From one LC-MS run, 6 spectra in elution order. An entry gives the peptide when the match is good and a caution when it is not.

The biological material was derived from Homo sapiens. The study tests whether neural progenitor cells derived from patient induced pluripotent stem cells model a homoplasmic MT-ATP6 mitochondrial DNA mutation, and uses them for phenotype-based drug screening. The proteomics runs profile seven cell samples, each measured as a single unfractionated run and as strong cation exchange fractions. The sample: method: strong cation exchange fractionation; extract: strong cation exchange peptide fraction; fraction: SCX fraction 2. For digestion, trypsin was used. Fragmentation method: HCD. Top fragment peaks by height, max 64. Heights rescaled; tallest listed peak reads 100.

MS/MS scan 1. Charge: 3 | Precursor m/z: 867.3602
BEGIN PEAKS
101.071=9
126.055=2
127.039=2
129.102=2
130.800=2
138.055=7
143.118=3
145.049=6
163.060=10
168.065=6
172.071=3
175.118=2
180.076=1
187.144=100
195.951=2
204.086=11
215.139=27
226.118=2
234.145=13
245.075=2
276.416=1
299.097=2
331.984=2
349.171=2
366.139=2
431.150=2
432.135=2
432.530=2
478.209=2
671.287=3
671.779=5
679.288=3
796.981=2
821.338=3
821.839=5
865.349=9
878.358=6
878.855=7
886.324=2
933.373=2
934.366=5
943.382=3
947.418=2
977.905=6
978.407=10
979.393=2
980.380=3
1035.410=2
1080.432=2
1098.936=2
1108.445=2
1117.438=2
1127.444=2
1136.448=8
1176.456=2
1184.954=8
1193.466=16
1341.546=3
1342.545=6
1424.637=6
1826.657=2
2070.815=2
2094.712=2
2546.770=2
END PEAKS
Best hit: TLNGGSDAQDGNQPQHN(deam)GESNEDSK (confidence 0.98)
Matched peaks:
BEGIN PEAKS
101.071=9 [immonium Q]
126.055=2 [none]
127.039=2 [none]
129.102=2 [y1-H2O]
130.800=2 [none]
138.055=7 [none]
143.118=3 [none]
145.049=6 [none]
163.060=10 [none]
168.065=6 [none]
172.071=3 [internal-NG]
175.118=2 [none]
180.076=1 [none]
187.144=100 [a2]
195.951=2 [none]
204.086=11 [none]
215.139=27 [b2]
226.118=2 [internal-QP]
234.145=13 [y2]
245.075=2 [internal-ED]
276.416=1 [none]
299.097=2 [none]
331.984=2 [none]
349.171=2 [y3]
366.139=2 [none]
431.150=2 [none]
432.135=2 [none]
432.530=2 [none]
478.209=2 [y4]
671.287=3 [none]
671.779=5 [y12²⁺]
679.288=3 [y6]
796.981=2 [none]
821.338=3 [y15²⁺]
821.839=5 [y15²⁺ isotope]
865.349=9 [y8]
878.358=6 [none]
878.855=7 [y16²⁺]
886.324=2 [none]
933.373=2 [none]
934.366=5 [y17-NH3²⁺]
943.382=3 [none]
947.418=2 [none]
977.905=6 [none]
978.407=10 [y18²⁺]
979.393=2 [none]
980.380=3 [y9]
1035.410=2 [none]
1080.432=2 [none]
1098.936=2 [y21-H2O²⁺]
1108.445=2 [none]
1117.438=2 [y10]
1127.444=2 [y22-H2O²⁺]
1136.448=8 [y22²⁺]
1176.456=2 [none]
1184.954=8 [y23-NH3²⁺]
1193.466=16 [y23²⁺]
1341.546=3 [none]
1342.545=6 [y12]
1424.637=6 [none]
1826.657=2 [none]
2070.815=2 [y19]
2094.712=2 [none]
2546.770=2 [none]
END PEAKS

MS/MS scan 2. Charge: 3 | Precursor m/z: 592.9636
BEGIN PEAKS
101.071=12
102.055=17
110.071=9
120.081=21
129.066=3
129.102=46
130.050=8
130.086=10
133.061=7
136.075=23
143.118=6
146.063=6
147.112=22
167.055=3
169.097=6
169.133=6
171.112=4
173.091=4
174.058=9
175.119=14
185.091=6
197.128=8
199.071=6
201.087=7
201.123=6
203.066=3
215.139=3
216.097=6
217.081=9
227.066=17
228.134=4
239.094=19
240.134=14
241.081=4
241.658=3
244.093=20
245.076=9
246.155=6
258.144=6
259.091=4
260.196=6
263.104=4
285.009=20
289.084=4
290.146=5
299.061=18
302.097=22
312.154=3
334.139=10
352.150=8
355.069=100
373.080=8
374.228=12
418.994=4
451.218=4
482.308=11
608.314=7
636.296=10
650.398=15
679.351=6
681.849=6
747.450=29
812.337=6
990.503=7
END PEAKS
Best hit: (ac)-SDGLDNEEKPPAPPLR (confidence 0.99)
Matched peaks:
BEGIN PEAKS
101.071=12 [none]
102.055=17 [a1]
110.071=9 [none]
120.081=21 [none]
129.066=3 [none]
129.102=46 [none]
130.050=8 [b1]
130.086=10 [none]
133.061=7 [none]
136.075=23 [none]
143.118=6 [none]
146.063=6 [none]
147.112=22 [none]
167.055=3 [none]
169.097=6 [none]
169.133=6 [none]
171.112=4 [none]
173.091=4 [none]
174.058=9 [none]
175.119=14 [y1]
185.091=6 [none]
197.128=8 [none]
199.071=6 [none]
201.087=7 [none]
201.123=6 [none]
203.066=3 [none]
215.139=3 [none]
216.097=6 [none]
217.081=9 [a2]
227.066=17 [b2-H2O]
228.134=4 [none]
239.094=19 [none]
240.134=14 [none]
241.081=4 [none]
241.658=3 [y4²⁺]
244.093=20 [none]
245.076=9 [b2]
246.155=6 [none]
258.144=6 [none]
259.091=4 [none]
260.196=6 [none]
263.104=4 [none]
285.009=20 [none]
289.084=4 [none]
290.146=5 [none]
299.061=18 [none]
302.097=22 [b3]
312.154=3 [none]
334.139=10 [none]
352.150=8 [none]
355.069=100 [none]
373.080=8 [none]
374.228=12 [y7²⁺]
418.994=4 [none]
451.218=4 [none]
482.308=11 [y4]
608.314=7 [none]
636.296=10 [none]
650.398=15 [y6]
679.351=6 [none]
681.849=6 [y12²⁺]
747.450=29 [y7]
812.337=6 [none]
990.503=7 [none]
END PEAKS

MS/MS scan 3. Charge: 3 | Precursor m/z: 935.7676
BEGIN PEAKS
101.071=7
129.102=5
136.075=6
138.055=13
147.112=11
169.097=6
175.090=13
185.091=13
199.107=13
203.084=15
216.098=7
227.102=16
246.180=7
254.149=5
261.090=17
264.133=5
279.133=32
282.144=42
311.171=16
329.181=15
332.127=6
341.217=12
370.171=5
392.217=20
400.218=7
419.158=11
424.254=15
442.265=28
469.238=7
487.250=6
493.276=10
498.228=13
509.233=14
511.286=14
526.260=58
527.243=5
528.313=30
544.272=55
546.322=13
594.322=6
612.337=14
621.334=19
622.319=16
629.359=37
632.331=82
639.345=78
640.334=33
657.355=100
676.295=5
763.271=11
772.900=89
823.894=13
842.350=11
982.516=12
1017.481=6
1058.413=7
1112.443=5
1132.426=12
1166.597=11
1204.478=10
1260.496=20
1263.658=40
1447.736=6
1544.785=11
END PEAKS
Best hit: MAESPC(cam)SPSGQQPPSPPSPDELPANVK with an M+1 precursor (confidence 0.90)
Matched peaks:
BEGIN PEAKS
101.071=7 [immonium Q]
129.102=5 [y1-H2O]
136.075=6 [none]
138.055=13 [none]
147.112=11 [y1]
169.097=6 [none]
175.090=13 [a2]
185.091=13 [none]
199.107=13 [none]
203.084=15 [b2]
216.098=7 [none]
227.102=16 [none]
246.180=7 [y2]
254.149=5 [none]
261.090=17 [none]
264.133=5 [internal-PPS-H2O]
279.133=32 [none]
282.144=42 [internal-PPS]
311.171=16 [none]
329.181=15 [none]
332.127=6 [b3]
341.217=12 [none]
370.171=5 [internal-PSGQ]
392.217=20 [none]
400.218=7 [none]
419.158=11 [b4]
424.254=15 [none]
442.265=28 [none]
469.238=7 [none]
487.250=6 [none]
493.276=10 [none]
498.228=13 [internal-PSGQQ]
509.233=14 [none]
511.286=14 [y5-NH3]
526.260=58 [none]
527.243=5 [none]
528.313=30 [y5]
544.272=55 [none]
546.322=13 [none]
594.322=6 [none]
612.337=14 [none]
621.334=19 [none]
622.319=16 [none]
629.359=37 [none]
632.331=82 [y12²⁺]
639.345=78 [none]
640.334=33 [none]
657.355=100 [none]
676.295=5 [none]
763.271=11 [b7]
772.900=89 [y15²⁺]
823.894=13 [none]
842.350=11 [none]
982.516=12 [y9]
1017.481=6 [none]
1058.413=7 [none]
1112.443=5 [none]
1132.426=12 [b11]
1166.597=11 [y11]
1204.478=10 [none]
1260.496=20 [b12]
1263.658=40 [y12]
1447.736=6 [y14]
1544.785=11 [y15]
END PEAKS

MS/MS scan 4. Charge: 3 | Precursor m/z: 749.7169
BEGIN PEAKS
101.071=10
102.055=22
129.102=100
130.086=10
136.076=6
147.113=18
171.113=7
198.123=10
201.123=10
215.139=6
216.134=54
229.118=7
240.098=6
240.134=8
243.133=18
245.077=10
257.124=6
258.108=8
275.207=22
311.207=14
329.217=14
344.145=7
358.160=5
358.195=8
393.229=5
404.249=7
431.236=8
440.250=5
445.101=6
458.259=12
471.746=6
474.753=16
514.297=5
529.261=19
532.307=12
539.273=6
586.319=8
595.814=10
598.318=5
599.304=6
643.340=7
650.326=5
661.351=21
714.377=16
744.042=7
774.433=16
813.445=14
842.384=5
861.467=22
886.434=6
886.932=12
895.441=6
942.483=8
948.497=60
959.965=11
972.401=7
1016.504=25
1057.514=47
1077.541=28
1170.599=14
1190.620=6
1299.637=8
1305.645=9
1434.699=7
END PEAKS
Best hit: SKLEQQVEDLESSLEQEKK (confidence 0.99)
Matched peaks:
BEGIN PEAKS
101.071=10 [immonium Q]
102.055=22 [immonium E]
129.102=100 [y1-H2O]
130.086=10 [y1-NH3]
136.076=6 [none]
147.113=18 [y1]
171.113=7 [none]
198.123=10 [b2-H2O]
201.123=10 [internal-SL]
215.139=6 [internal-LE-CO]
216.134=54 [b2]
229.118=7 [internal-VE]
240.098=6 [internal-EQ-H2O]
240.134=8 [none]
243.133=18 [internal-LE]
245.077=10 [internal-ED]
257.124=6 [internal-QQ]
258.108=8 [internal-EQ]
275.207=22 [y2]
311.207=14 [b3-H2O]
329.217=14 [b3]
344.145=7 [internal-VED]
358.160=5 [internal-EDL]
358.195=8 [none]
393.229=5 [none]
404.249=7 [y3]
431.236=8 [y7²⁺]
440.250=5 [b4-H2O]
445.101=6 [none]
458.259=12 [b4]
471.746=6 [b8²⁺]
474.753=16 [y8²⁺]
514.297=5 [y4-H2O]
529.261=19 [b9²⁺]
532.307=12 [y4]
539.273=6 [y9²⁺]
586.319=8 [b5]
595.814=10 [y10²⁺]
598.318=5 [none]
599.304=6 [none]
643.340=7 [y5-H2O]
650.326=5 [b11²⁺]
661.351=21 [y5]
714.377=16 [b6]
744.042=7 [precursor-NH3³⁺]
774.433=16 [y6]
813.445=14 [b7]
842.384=5 [none]
861.467=22 [y7]
886.434=6 [y15-H2O²⁺]
886.932=12 [y15-NH3²⁺]
895.441=6 [y15²⁺]
942.483=8 [b8]
948.497=60 [y8]
959.965=11 [y16²⁺]
972.401=7 [none]
1016.504=25 [y17²⁺]
1057.514=47 [b9]
1077.541=28 [y9]
1170.599=14 [b10]
1190.620=6 [y10]
1299.637=8 [b11]
1305.645=9 [y11]
1434.699=7 [y12]
END PEAKS

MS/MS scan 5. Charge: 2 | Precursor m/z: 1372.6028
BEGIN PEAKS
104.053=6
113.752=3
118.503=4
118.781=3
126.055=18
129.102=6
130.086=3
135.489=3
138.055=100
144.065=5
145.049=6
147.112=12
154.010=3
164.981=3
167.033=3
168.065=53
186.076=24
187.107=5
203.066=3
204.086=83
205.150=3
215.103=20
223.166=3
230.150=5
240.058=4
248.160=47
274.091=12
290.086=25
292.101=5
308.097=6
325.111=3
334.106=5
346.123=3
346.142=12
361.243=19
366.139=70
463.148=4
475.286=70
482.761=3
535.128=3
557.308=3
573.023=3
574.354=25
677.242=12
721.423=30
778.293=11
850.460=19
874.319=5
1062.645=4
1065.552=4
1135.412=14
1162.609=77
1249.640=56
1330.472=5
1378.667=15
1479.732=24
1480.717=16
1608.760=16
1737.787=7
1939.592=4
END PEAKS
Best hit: DVMSDETNNEETESPSQEFVNITK with an M+1 precursor (confidence 0.90)
Matched peaks:
BEGIN PEAKS
104.053=6 [immonium M]
113.752=3 [none]
118.503=4 [none]
118.781=3 [none]
126.055=18 [none]
129.102=6 [y1-H2O]
130.086=3 [y1-NH3]
135.489=3 [none]
138.055=100 [none]
144.065=5 [none]
145.049=6 [none]
147.112=12 [y1]
154.010=3 [none]
164.981=3 [none]
167.033=3 [none]
168.065=53 [none]
186.076=24 [none]
187.107=5 [a2]
203.066=3 [internal-SD]
204.086=83 [none]
205.150=3 [none]
215.103=20 [b2]
223.166=3 [none]
230.150=5 [y2-H2O]
240.058=4 [none]
248.160=47 [y2]
274.091=12 [none]
290.086=25 [none]
292.101=5 [none]
308.097=6 [none]
325.111=3 [none]
334.106=5 [internal-MSD]
346.123=3 [internal-DET]
346.142=12 [b3]
361.243=19 [y3]
366.139=70 [none]
463.148=4 [internal-MSDE]
475.286=70 [y4]
482.761=3 [none]
535.128=3 [none]
557.308=3 [none]
573.023=3 [none]
574.354=25 [y5]
677.242=12 [b6]
721.423=30 [y6]
778.293=11 [b7]
850.460=19 [y7]
874.319=5 [b8-H2O]
1062.645=4 [none]
1065.552=4 [y9]
1135.412=14 [b10]
1162.609=77 [y10]
1249.640=56 [y11]
1330.472=5 [none]
1378.667=15 [y12]
1479.732=24 [y13]
1480.717=16 [none]
1608.760=16 [y14]
1737.787=7 [none]
1939.592=4 [none]
END PEAKS

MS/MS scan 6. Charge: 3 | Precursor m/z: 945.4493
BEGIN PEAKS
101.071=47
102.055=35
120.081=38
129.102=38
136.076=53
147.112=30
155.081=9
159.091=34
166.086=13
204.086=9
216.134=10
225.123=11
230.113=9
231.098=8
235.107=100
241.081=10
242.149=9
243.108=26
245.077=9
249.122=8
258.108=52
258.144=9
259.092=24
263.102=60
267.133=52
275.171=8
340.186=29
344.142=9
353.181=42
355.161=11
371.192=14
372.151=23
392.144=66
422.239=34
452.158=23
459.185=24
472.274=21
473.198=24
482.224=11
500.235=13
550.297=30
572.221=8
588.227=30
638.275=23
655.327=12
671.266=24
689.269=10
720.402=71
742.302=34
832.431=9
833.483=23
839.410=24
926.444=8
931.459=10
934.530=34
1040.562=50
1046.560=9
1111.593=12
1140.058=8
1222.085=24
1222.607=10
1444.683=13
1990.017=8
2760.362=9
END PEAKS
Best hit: DFEYC(cam)QLQSKVEDEQTLGLQFQK with an M+1 precursor (confidence 0.75) / DFEYC(cam)QLQSKVEDEQ(deam)TLGLQFQK (confidence 0.10)
Matched peaks, taking the likeliest candidate:
BEGIN PEAKS
101.071=47 [immonium Q]
102.055=35 [immonium E]
120.081=38 [immonium F]
129.102=38 [y1-H2O]
136.076=53 [immonium Y]
147.112=30 [y1]
155.081=9 [none]
159.091=34 [none]
166.086=13 [none]
204.086=9 [none]
216.134=10 [none]
225.123=11 [none]
230.113=9 [none]
231.098=8 [none]
235.107=100 [a2]
241.081=10 [none]
242.149=9 [none]
243.108=26 [none]
245.077=9 [none]
249.122=8 [none]
258.108=52 [none]
258.144=9 [y2-NH3]
259.092=24 [none]
263.102=60 [b2]
267.133=52 [none]
275.171=8 [y2]
340.186=29 [none]
344.142=9 [internal-VED]
353.181=42 [none]
355.161=11 [none]
371.192=14 [none]
372.151=23 [none]
392.144=66 [b3]
422.239=34 [y3]
452.158=23 [internal-YC(cam)Q]
459.185=24 [none]
472.274=21 [none]
473.198=24 [none]
482.224=11 [none]
500.235=13 [none]
550.297=30 [y4]
572.221=8 [none]
588.227=30 [none]
638.275=23 [none]
655.327=12 [none]
671.266=24 [none]
689.269=10 [none]
720.402=71 [y6]
742.302=34 [none]
832.431=9 [none]
833.483=23 [y7]
839.410=24 [none]
926.444=8 [none]
931.459=10 [none]
934.530=34 [y8]
1040.562=50 [none]
1046.560=9 [none]
1111.593=12 [none]
1140.058=8 [y19²⁺]
1222.085=24 [none]
1222.607=10 [none]
1444.683=13 [none]
1990.017=8 [none]
2760.362=9 [none]
END PEAKS